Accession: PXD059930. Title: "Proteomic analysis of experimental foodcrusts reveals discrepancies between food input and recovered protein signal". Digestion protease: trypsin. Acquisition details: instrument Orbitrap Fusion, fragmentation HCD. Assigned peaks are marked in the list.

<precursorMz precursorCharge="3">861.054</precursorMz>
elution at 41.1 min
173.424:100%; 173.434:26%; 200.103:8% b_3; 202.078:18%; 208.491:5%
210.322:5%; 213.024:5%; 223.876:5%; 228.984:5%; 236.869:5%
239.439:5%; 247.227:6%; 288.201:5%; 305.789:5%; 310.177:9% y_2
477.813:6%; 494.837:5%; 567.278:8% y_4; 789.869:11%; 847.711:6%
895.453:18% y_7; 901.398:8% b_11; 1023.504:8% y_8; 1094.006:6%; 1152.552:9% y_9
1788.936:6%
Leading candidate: GAAAEGGSSNVFSM[Oxidation]FEQSQIQEYK
P(correct): 90%
Modified residues: oxidation on M14
Explained intensity: 23%
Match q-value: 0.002
Protein: Myosin regulatory light chain 2 (mlc-2, Q7ZZN0)
Precursor neutral mass: 2580.140 Da